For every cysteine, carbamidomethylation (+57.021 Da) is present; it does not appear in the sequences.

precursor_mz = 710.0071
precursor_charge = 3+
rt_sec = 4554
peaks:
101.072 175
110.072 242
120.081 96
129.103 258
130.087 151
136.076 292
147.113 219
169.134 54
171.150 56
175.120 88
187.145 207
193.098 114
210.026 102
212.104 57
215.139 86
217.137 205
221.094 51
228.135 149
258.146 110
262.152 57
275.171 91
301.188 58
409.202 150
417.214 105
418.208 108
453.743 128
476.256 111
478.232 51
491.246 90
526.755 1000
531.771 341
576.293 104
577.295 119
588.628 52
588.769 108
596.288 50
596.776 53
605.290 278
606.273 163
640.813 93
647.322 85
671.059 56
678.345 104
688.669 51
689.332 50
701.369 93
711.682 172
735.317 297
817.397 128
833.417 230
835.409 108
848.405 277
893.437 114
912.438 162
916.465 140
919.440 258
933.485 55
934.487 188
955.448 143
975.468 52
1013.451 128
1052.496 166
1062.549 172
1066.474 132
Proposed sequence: TLSHHASTVQM(ox)ALEDSEQK
Reliability: high, 99%
Modified residues: oxidation on M11
Theoretical neutral mass: 2126.9902 Da
Precursor mass error: +4.3 ppm
Intensity explained: 54%
Protein match: Nesprin-2 (SYNE2, Q8WXH0)
Position in protein: 3819-3837
Organism: Homo sapiens
Precursor neutral mass: 2126.999 Da
Residues whose order the peaks leave open: T1-L2, S3-H5, S7-T8, S16-E17
Peak labels: 531.771 (b10^2), 735.317 (y6), 605.290 (b11^2), 848.405 (y7), 129.103 (y1-18), 919.440 (y8), 110.072 (H immonium), 147.113 (y1), 187.145 (a2), 934.487 (b9), 101.072 (Q immonium), 1062.549 (b10), 606.273 (y5), 130.087 (y1-17), 409.202 (b8-18^2), 228.135 (internal VQ), 916.465 (b9-18), 1066.474 (y9), 817.397 (b8-18), 258.146 (y2-17), 588.769 (y10-18^2), 418.208 (b8^2), 835.409 (b8), 576.293 (b5), 640.813 (b12^2), 275.171 (y2), 491.246 (y4), 215.139 (b2), 647.322 (b6), 596.776 (b11-17^2), 688.669 (precursor-64^3), 596.288 (b11-18^2)

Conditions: The sample was sourced from Homo sapiens. The peptides result from digestion with trypsin. MS2 fragmentation method: HCD.